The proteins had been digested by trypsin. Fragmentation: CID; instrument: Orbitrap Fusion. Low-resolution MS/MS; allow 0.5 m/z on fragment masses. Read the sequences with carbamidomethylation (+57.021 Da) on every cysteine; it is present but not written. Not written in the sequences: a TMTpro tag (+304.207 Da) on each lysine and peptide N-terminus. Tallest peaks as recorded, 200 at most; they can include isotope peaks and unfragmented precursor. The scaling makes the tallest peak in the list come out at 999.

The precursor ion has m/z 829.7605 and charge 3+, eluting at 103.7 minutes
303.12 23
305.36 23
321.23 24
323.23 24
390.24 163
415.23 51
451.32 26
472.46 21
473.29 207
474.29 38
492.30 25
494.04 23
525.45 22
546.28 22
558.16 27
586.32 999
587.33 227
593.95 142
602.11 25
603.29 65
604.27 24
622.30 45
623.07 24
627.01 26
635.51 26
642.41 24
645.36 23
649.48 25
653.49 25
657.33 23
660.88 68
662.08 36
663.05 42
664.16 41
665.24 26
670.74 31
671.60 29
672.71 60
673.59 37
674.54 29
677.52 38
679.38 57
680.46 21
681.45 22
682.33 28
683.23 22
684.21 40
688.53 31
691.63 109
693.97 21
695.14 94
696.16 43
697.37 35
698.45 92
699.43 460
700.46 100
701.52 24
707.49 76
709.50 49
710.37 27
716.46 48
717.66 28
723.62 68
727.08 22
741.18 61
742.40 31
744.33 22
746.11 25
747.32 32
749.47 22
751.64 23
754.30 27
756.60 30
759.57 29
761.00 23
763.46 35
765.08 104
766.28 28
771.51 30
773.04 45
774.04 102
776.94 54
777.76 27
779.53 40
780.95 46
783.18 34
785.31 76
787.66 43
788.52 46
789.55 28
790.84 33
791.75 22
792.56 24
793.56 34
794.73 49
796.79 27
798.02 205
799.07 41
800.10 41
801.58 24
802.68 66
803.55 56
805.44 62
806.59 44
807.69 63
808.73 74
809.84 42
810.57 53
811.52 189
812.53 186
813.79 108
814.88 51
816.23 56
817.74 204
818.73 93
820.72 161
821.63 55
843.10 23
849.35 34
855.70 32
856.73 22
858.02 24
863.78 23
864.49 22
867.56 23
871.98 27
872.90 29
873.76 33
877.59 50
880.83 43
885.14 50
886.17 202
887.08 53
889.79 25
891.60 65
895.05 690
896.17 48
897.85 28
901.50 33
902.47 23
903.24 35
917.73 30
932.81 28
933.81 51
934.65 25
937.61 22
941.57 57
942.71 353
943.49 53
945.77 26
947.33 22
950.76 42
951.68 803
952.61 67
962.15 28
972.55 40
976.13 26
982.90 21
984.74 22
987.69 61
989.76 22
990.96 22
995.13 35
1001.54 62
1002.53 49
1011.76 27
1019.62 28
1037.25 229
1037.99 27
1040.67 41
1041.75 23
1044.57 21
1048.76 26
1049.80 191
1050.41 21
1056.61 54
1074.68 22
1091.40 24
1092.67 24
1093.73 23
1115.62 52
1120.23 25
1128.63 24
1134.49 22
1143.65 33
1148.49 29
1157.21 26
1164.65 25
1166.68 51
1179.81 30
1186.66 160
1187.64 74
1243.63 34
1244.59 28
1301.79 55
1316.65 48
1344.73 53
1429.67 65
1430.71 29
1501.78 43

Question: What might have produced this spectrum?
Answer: PAPQSSENAGTSDLELPVSQR, 99%

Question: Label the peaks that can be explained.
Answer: 586.32 [y5], 951.68 [b16^2], 895.05 [b15^2], 699.43 [y6], 942.71 [b16-H2O^2], 587.33 [y5 iso1], 473.29 [b2], 886.17 [b15-H2O^2], 1049.80 [b18^2], 811.52 [y7-NH3], 390.24 [y3], 1186.66 [b9], 593.95 [b9^2], 765.08 [b13-H2O^2], 774.04 [b13^2], 700.46 [y6 iso1], 698.45 [b4], 1187.64 [b9 iso1], 1001.54 [b7], 941.57 [y8], 1056.61 [y9], 1344.73 [b11], 1115.62 [b8], 1002.53 [b7 iso1], 474.29 [b2 iso1], 1243.63 [b10], 1143.65 [y10]

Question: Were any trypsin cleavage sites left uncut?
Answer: The peptide contains none.

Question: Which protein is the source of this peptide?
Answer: Rho GTPase-activating protein 21 (ARHGAP21, Q5T5U3), residues 692 to 712.

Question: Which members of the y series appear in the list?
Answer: y3, y5, y6, y8, y9 and y10.

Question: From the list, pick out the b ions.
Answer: b2, b4, b7, b8, b9, b10, b11, b13, b15, b16 and b18.